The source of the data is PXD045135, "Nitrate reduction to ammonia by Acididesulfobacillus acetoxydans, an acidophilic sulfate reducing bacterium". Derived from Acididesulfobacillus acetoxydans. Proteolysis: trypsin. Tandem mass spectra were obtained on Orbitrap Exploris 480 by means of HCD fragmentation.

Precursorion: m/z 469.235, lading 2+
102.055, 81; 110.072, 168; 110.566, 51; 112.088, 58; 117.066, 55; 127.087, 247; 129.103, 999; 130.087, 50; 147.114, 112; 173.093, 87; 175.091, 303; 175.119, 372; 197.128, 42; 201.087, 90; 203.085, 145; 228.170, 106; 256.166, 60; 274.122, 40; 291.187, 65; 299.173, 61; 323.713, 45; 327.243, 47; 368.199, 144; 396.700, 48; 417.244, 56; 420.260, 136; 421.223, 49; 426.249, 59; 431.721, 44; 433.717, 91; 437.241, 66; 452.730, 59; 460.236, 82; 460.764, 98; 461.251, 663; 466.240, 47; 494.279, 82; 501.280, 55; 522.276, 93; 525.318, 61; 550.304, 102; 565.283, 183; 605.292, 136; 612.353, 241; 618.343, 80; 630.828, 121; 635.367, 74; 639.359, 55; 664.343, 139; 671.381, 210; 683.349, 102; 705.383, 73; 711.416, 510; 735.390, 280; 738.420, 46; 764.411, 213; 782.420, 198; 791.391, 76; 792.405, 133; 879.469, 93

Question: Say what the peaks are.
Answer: y1 +R 175.12, y4 +DM[+15.9949]K 565.28, y5 +V 664.34, y6 +A 735.39, y6^2 368.20, y7^2 +M 433.72, b2 +AM 203.09, b3 +A 274.12, y4-CH4SO 501.28, y6-CH4SO 671.38, a2 175.09, precursor-H2O^2 460.24, R-NH3 immonium 112.09

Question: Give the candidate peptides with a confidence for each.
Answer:
1) AMAVDM[+15.9949]KR (confidence 98%)

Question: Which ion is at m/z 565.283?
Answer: Peak at m/z 565.283, assigned y4: the last 4 residues (DMKR), charge 1+.